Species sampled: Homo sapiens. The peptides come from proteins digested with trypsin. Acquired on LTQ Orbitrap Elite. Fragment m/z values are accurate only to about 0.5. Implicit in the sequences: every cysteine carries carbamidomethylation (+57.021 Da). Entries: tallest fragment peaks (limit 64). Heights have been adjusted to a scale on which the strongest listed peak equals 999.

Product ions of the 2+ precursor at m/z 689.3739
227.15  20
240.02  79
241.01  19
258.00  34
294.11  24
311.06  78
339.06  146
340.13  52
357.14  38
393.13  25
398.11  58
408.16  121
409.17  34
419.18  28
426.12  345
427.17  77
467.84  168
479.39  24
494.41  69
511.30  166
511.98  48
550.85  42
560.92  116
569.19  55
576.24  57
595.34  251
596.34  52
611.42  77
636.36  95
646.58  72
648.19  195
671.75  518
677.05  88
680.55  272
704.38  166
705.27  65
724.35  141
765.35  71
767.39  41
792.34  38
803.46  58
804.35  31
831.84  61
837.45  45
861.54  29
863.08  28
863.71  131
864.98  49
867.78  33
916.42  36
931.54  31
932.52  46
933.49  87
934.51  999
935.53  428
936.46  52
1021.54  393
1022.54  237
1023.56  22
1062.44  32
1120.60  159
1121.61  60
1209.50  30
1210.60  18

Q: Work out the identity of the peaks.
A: 393.13 y3, 494.41 y4, 595.34 y5, 724.35 y6, 837.45 y7, 419.18 y7++, 934.51 y8, 467.84 y8++, 1021.54 y9, 511.30 y9++, 1120.60 y10, 560.92 y10++, 258.00 b2, 357.14 b3, 916.42 y8-H2O, 240.02 b2-H2O, 241.01 b2-NH3, 339.06 b3-H2O, 426.12 b4-H2O, 636.36 b6-H2O, 765.35 b7-H2O, 1209.50 b11-H2O, 680.55 prec-H2O++, 596.34 y5 13C, 935.53 y8 13C, 1022.54 y9 13C, 1121.61 y10 13C

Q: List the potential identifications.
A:
1. EQVSPLETTLEK(+4.03) [99%]

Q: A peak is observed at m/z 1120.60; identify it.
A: m/z: 1120.60 | Ion: y10 | Description: the last 10 residues (VSPLETTLEK), charge 1+

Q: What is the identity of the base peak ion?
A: Ion y8 is the peak at m/z 934.51: the last 8 residues (PLETTLEK), charge 1+.

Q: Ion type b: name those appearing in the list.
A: b2 and b3.

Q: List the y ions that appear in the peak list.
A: y3, y4, y5, y6, y7, y8, y9 and y10.